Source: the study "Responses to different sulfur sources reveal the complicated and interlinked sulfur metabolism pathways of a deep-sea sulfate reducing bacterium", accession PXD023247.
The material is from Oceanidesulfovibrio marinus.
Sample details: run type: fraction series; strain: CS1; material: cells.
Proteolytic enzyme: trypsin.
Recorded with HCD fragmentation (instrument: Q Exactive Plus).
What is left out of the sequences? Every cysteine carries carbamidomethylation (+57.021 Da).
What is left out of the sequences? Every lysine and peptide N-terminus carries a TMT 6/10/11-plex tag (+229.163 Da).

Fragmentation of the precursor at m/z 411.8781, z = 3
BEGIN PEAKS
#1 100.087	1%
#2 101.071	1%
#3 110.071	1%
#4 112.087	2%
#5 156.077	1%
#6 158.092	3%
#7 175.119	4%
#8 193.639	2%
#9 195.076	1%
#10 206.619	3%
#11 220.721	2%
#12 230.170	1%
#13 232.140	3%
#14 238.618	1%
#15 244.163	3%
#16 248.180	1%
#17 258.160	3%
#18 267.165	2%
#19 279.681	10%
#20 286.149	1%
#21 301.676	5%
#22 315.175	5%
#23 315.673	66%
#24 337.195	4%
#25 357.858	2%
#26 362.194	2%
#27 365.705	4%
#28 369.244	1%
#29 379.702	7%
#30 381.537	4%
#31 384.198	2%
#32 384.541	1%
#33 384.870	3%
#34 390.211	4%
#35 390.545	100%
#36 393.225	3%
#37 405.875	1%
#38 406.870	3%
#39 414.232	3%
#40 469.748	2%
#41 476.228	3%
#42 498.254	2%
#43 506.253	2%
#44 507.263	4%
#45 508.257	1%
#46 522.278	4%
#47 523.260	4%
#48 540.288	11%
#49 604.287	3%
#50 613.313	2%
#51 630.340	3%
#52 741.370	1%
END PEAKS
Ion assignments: 175.119 = y1 +R | 232.140 = y2 +G | 476.228 = y4 +PM[Oxidation] | 238.618 = y4++ | 604.287 = y5 +Q | 193.639 = b1++ +R | 258.160 = b2++ +E | 630.340 = b3 +D | 315.673 = b3++ | 379.702 = b4++ +Q | 158.092 = y1-NH3 | 315.175 = y3-CH4SO | 206.619 = y4-CH4SO++ | 540.288 = y5-CH4SO | 613.313 = b3-NH3 | 741.370 = b4-NH3 | 390.545 = prec-CH4SO+++ | 405.875 = prec-H2O+++ | 101.071 = imm. Q | 112.087 = imm. R-NH3 | 230.170 = intact tag
Assignment: REDQPM[Oxidation]GR (99%)
PTMs: oxidation on M6; Matched intensity: 73%; Bond coverage: 6 of 7; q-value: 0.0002; Neutral mass: 1232.612 Da; Order not shown by the fragments: P5-M6